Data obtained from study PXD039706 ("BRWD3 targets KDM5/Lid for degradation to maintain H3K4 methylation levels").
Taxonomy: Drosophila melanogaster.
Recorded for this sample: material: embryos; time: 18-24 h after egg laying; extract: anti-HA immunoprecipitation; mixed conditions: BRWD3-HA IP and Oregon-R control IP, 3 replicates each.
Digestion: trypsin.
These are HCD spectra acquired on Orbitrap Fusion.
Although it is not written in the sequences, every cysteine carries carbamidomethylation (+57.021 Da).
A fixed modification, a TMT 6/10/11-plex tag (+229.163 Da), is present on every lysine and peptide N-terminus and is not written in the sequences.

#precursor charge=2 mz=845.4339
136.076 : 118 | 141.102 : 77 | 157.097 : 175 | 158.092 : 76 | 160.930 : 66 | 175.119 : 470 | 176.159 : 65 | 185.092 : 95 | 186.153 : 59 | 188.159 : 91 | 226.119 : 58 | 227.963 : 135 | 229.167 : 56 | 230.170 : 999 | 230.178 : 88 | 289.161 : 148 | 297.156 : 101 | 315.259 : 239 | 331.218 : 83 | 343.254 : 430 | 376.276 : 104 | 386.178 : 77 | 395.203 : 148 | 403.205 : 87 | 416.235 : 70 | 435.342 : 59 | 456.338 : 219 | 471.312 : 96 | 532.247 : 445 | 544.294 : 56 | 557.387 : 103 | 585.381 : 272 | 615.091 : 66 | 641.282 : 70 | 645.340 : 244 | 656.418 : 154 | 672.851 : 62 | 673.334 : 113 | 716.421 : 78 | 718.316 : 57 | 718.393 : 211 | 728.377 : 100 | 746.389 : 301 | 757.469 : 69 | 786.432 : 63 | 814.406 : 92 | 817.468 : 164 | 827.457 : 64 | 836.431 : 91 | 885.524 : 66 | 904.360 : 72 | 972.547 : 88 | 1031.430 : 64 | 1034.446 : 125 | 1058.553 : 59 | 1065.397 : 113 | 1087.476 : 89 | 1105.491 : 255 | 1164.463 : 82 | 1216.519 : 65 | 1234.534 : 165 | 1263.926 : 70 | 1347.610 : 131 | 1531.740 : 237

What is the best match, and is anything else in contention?
LLEATQSADENNR (prob. 0.99)

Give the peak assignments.
158.09 is y1-17, 175.12 is y1, 230.17 is cleaved tag, 289.16 is y2, 315.26 is a1, 343.25 is b1, 386.18 is y3-17, 403.21 is y3, 456.34 is b2, 532.25 is y4, 557.39 is a3, 585.38 is b3, 656.42 is b4, 718.32 is y6, 757.47 is b5, 836.43 is parent-18^2+, 885.52 is b6, 972.55 is b7, 1034.45 is y9, 1087.48 is y10-18, 1105.49 is y10, 1216.52 is y11-18, 1234.53 is y11, 1347.61 is y12

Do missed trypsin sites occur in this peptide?
None present.